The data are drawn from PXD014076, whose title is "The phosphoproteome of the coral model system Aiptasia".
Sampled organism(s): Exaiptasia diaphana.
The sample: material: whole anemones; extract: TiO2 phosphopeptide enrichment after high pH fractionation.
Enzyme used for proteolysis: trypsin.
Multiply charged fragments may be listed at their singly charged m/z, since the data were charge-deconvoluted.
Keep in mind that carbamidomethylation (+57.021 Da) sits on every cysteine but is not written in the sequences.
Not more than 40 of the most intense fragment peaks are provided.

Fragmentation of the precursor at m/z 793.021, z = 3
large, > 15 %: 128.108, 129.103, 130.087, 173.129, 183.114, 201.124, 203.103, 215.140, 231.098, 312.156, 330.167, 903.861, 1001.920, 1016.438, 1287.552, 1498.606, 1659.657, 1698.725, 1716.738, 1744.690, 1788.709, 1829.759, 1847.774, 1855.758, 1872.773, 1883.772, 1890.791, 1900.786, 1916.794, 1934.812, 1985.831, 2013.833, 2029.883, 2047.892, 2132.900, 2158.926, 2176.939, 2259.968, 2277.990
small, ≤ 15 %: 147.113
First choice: VTELSMSLNDSNNTSQTLQEK, carrying a calcium ion in place of two protons (+37.947 Da) at an undetermined site (prob. 40%); alternatively none of these (prob. 60%)
Marked peaks: y1-H2O at 129.103, y1-NH3 at 130.087, y1 at 147.113, a2 at 173.129, b2-H2O at 183.114, b2 at 201.124, int TE-CO at 203.103, int TL at 215.140, int TE at 231.098, b3-H2O at 312.156, b3 at 330.167, y13-H2O at 1498.606, y15-H2O at 1698.725, y15 at 1716.738, y16-H2O at 1829.759, y16 at 1847.774, y17-H2O at 1916.794, y17 at 1934.812, y18-H2O at 2029.883, y18 at 2047.892, y19-H2O at 2158.926, y19 at 2176.939, y20-H2O at 2259.968, y20 at 2277.990